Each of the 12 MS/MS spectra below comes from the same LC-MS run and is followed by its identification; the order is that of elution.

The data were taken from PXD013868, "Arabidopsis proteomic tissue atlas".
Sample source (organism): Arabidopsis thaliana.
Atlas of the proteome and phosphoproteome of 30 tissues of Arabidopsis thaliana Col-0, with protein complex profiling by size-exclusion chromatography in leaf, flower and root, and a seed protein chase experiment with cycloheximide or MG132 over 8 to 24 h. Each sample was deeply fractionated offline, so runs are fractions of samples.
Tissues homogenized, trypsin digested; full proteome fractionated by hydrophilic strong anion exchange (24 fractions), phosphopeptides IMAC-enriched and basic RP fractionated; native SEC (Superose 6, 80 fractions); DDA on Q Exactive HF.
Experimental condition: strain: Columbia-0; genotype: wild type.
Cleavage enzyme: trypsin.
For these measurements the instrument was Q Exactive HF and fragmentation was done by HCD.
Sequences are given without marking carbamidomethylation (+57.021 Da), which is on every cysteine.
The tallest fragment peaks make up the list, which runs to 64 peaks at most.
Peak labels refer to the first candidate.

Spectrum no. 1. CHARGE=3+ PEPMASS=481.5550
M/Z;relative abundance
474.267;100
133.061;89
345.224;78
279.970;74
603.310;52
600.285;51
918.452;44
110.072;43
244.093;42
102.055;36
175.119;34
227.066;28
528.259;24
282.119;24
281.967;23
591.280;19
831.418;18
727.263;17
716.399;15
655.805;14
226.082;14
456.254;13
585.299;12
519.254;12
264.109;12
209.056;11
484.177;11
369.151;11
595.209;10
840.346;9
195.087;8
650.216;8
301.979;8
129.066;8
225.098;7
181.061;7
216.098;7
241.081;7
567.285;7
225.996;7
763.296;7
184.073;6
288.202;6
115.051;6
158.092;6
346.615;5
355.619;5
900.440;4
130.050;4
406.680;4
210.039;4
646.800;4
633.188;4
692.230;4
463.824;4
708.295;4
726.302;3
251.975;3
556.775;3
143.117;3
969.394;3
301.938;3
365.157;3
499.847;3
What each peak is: 102.055 is immonium E, 110.072 is immonium H, 158.092 is y1-17, 175.119 is y1, 195.087 is int(GH), 216.098 is a2, 225.098 is int(HS), 226.082 is b2-18, 227.066 is b2-17, 244.093 is b2, 264.109 is int(SGH-18), 282.119 is int(SGH), 288.202 is y2, 345.224 is y3, 355.619 is b7-17^2, 369.151 is int(SGHS), 456.254 is y4-18, 474.267 is y4, 519.254 is y9-18^2, 528.259 is y9^2, 556.775 is y10^2, 585.299 is y5-18, 591.280 is y11-18^2, 595.209 is b6-17, 600.285 is y11^2, 603.310 is y5, 655.805 is y12-17^2, 716.399 is y6, 727.263 is b7, 831.418 is y7, 840.346 is b8, 900.440 is y8-18, 918.452 is y8, 969.394 is b9
Best hit: DQSGHSDLEEGIR, probability 99%

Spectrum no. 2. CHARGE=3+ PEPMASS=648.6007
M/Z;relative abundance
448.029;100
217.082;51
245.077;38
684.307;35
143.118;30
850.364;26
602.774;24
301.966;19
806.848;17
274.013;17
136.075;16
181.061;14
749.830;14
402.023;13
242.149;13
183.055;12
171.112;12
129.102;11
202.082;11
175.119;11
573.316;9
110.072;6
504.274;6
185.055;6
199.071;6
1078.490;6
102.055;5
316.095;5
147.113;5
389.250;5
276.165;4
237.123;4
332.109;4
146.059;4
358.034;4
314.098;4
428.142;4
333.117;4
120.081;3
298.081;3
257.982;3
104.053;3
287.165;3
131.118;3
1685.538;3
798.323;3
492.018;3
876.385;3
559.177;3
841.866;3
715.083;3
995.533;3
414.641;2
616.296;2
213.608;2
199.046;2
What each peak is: 102.055 is immonium E, 104.053 is immonium M, 136.075 is immonium Y, 175.119 is y1, 202.082 is int(SN), 217.082 is a2, 245.077 is b2, 287.165 is y4^2, 314.098 is b3-18, 332.109 is b3, 428.142 is b4-18, 559.177 is b5-18, 573.316 is y4, 602.774 is y10^2, 684.307 is y11^2, 749.830 is y12^2, 806.848 is y13^2, 850.364 is y14^2
Best hit: DESNMYGGSEWDQNRR, probability 90%

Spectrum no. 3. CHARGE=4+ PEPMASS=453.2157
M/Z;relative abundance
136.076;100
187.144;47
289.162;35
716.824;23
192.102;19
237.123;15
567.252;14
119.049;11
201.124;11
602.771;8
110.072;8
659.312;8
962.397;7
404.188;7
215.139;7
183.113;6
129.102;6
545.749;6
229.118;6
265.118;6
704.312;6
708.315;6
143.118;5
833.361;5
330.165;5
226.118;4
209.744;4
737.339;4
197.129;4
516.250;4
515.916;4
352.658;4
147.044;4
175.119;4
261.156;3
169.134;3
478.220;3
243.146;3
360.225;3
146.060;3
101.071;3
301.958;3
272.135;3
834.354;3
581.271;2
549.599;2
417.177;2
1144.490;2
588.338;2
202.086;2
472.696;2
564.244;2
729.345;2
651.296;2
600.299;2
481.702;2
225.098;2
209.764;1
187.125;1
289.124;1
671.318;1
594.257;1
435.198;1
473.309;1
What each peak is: 110.072 is immonium H, 136.076 is immonium Y, 175.119 is y1, 187.144 is int(TL-28), 197.129 is int(TL-18), 201.124 is int(LD-28), 215.139 is int(TL), 229.118 is int(LD), 237.123 is a2, 243.146 is int(NK), 265.118 is b2, 272.135 is y2-17, 289.162 is y2, 330.165 is int(TLD), 352.658 is y5^2, 404.188 is y3, 417.177 is y6^2, 472.696 is y7-18^2, 478.220 is y11^3, 481.702 is y7^2, 515.916 is y12^3, 516.250 is y12^3 iso1, 545.749 is y8^2, 549.599 is y13^3, 567.252 is y4, 594.257 is y9-17^2, 602.771 is y9^2, 659.312 is y10^2, 704.312 is y5, 708.315 is y11-17^2, 716.824 is y11^2, 833.361 is y6, 962.397 is y7
Best hit: YTLDLNKEEHYDNR, probability 99%

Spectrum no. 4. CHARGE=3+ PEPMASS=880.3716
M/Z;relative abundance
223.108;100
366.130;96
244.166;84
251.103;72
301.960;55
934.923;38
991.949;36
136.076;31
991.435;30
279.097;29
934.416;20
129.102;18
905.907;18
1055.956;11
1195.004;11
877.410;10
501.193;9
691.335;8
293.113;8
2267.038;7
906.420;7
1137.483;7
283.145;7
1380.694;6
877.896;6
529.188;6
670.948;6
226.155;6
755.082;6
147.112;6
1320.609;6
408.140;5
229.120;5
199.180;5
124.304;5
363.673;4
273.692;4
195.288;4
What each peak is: 129.102 is y1-18, 136.076 is immonium Y, 147.112 is y1, 223.108 is a2, 226.155 is y2-18, 244.166 is y2, 251.103 is b2, 279.097 is int(YD), 293.113 is int(YE), 366.130 is b3, 408.140 is int(DYE), 501.193 is a4, 529.188 is b4, 877.410 is y18^2, 905.907 is y19^2, 934.416 is y20^2, 934.923 is y20^2 iso1, 991.435 is y21^2, 1055.956 is y22^2, 1137.483 is y23^2, 1195.004 is y24^2
Best hit: SYDYENGGGGGSDFRGDNNGYGGVPK, probability 90%

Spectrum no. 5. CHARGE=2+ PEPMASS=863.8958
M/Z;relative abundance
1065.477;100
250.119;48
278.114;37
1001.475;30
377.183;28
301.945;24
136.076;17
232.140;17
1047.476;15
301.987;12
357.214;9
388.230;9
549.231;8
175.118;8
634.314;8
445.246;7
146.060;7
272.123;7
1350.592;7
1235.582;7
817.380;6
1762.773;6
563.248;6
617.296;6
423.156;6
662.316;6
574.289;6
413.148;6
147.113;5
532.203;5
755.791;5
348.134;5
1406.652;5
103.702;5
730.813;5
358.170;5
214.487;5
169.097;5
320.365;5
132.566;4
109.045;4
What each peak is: 136.076 is immonium Y, 147.113 is y1, 250.119 is a2, 272.123 is int(VDG), 278.114 is b2, 357.214 is y3-18, 377.183 is b3, 532.203 is b5-17, 549.231 is b5, 662.316 is b6, 1001.475 is y9-64, 1047.476 is y9-18, 1065.477 is y9, 1235.582 is y11
Best hit: NYVDGIPTETDM(+15.99)EVK, probability 90%

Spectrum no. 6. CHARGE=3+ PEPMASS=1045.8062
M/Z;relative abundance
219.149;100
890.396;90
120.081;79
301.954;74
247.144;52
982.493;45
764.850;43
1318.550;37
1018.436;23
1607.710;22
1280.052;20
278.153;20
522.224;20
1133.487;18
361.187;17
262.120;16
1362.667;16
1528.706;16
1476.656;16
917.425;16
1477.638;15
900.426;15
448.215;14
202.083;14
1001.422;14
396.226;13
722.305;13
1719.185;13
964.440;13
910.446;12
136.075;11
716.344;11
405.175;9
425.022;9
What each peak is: 120.081 is immonium F, 202.083 is int(NS), 219.149 is a2, 247.144 is b2, 262.120 is int(FN), 278.153 is y2, 361.187 is b3, 396.226 is int(PLGQ), 448.215 is b4, 522.224 is y4, 722.305 is y6, 764.850 is y14^2, 890.396 is y8, 900.426 is b16-18^2, 1001.422 is y9-17, 1018.436 is y9, 1133.487 is y10, 1280.052 is y23^2, 1318.550 is y12, 1476.656 is b13, 1528.706 is y14, 1607.710 is b14
Best hit: VFNSEGQTENRVDMPLGQDQPAAEDEMK, probability 90%

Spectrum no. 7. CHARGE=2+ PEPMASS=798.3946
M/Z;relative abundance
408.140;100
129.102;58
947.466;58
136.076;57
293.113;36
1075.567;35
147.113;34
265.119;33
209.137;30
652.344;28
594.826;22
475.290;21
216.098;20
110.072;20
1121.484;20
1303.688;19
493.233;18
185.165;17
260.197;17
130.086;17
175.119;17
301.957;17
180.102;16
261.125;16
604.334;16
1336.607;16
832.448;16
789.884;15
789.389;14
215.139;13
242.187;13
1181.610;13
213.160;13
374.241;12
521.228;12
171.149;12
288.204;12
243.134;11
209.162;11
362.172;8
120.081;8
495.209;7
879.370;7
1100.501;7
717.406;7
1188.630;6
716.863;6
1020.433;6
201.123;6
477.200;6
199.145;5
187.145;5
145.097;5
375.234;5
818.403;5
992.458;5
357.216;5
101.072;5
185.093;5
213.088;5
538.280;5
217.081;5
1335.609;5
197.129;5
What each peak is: 129.102 is y1-18, 130.086 is y1-17, 136.076 is immonium Y, 147.113 is y1, 215.139 is int(IE-28), 216.098 is int(TN), 242.187 is y2-18, 243.134 is int(IE), 260.197 is y2, 265.119 is a2, 293.113 is b2, 357.216 is y3-17, 374.241 is y3, 408.140 is b3, 475.290 is y4, 493.233 is a4, 521.228 is b4, 538.280 is y9^2, 594.826 is y10^2, 604.334 is y5, 652.344 is y11^2, 716.863 is y12^2, 717.406 is y6, 789.389 is precursor-18^2, 789.884 is precursor-17^2, 832.448 is y7, 879.370 is b7, 947.466 is y8, 992.458 is b8, 1075.567 is y9, 1121.484 is b9, 1188.630 is y10, 1303.688 is y11, 1336.607 is b11
Best hit: YEDLKDDIETNLK, probability 99%

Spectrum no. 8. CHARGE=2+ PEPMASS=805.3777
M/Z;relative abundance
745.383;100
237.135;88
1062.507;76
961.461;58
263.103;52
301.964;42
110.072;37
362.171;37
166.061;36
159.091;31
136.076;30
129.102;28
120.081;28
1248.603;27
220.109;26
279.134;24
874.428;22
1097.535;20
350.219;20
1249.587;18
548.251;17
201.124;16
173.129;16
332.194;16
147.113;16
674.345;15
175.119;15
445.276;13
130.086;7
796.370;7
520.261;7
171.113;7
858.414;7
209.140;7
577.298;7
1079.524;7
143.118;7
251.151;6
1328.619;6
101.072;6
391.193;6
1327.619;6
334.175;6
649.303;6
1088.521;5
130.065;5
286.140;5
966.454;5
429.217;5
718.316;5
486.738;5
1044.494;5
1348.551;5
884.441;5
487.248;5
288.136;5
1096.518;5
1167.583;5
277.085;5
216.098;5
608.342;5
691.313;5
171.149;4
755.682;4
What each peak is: 120.081 is immonium F, 159.091 is immonium W, 175.119 is y1, 263.103 is b2, 288.136 is int(WT), 334.175 is a3, 362.171 is b3, 391.193 is y3, 548.251 is b4, 577.298 is y5, 649.303 is b5, 718.316 is b6-18, 745.383 is y7, 796.370 is precursor-18^2, 874.428 is y8, 961.461 is y9, 1044.494 is y10-18, 1062.507 is y10
Best hit: FDVWTSEPASVSER, probability 99%

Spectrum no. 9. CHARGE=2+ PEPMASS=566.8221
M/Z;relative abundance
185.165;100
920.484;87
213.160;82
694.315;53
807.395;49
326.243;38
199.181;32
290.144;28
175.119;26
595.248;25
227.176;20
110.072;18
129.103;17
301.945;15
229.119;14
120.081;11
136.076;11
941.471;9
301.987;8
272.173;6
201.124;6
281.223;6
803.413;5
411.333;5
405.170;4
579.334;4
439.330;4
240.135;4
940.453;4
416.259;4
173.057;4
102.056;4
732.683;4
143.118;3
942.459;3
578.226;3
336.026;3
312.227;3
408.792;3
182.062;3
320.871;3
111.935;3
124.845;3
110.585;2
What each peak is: 102.056 is immonium E, 175.119 is y1, 185.165 is a2, 199.181 is int(LL-28), 213.160 is b2, 227.176 is int(LL), 326.243 is b3, 411.333 is a4, 439.330 is b4, 694.315 is y6, 807.395 is y7, 920.484 is y8
Best hit: VLLLM(+15.99)ESGVR, probability 90%

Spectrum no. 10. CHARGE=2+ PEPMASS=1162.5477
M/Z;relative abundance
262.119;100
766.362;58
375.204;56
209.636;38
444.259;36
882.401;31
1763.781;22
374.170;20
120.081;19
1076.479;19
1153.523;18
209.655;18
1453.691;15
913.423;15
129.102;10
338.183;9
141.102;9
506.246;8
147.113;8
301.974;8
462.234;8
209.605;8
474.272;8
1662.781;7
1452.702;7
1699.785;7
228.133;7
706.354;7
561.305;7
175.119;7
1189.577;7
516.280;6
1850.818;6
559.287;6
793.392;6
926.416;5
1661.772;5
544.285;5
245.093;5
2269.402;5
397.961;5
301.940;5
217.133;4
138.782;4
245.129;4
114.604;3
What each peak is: 120.081 is immonium F, 129.102 is y1-18, 147.113 is y1, 217.133 is int(FP-28), 228.133 is int(NI), 245.093 is b2-17, 245.129 is int(FP), 262.119 is b2, 375.204 is b3, 474.272 is b4, 506.246 is y4, 561.305 is b5, 766.362 is y6, 882.401 is y15^2, 913.423 is y7, 1189.577 is y9, 1699.785 is y15-64, 1763.781 is y15, 1850.818 is y16
Best hit: FNIVSPGADM(+15.99)SIYFPYTEEK, probability 99%

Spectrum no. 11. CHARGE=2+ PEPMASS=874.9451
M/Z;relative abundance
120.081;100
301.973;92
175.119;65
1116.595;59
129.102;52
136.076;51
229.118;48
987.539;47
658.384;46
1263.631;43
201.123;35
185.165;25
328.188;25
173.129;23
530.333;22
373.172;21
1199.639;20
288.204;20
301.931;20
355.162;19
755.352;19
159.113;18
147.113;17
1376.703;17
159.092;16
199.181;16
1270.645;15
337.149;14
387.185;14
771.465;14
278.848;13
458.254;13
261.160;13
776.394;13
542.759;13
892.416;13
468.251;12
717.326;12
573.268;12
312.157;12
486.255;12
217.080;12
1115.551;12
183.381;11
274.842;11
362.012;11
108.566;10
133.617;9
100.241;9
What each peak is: 129.102 is a2, 175.119 is y1, 288.204 is y2, 355.162 is b4-18, 373.172 is b4, 387.185 is int(GSEL), 468.251 is b5-18, 486.255 is b5, 530.333 is y4, 658.384 is y5, 771.465 is y6, 987.539 is y8, 1116.595 is y9, 1263.631 is y10, 1376.703 is y11
Best hit: VGSELM(+15.99)ESEIQELLR, probability 99%

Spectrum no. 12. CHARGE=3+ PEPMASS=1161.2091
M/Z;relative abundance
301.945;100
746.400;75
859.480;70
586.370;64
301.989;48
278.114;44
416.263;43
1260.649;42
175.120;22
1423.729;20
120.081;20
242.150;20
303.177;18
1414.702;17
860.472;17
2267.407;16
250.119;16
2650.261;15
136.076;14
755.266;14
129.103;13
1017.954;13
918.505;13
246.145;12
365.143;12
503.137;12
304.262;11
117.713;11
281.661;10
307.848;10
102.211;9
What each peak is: 136.076 is immonium Y, 175.120 is y1, 242.150 is b2, 303.177 is y2, 416.263 is y3, 586.370 is y5, 746.400 is y6, 859.480 is y7, 918.505 is b8, 1260.649 is y10, 1423.729 is y11
Best hit: LQISPHEISTCEDTTQSMYCQLLCGLLQR, probability 90%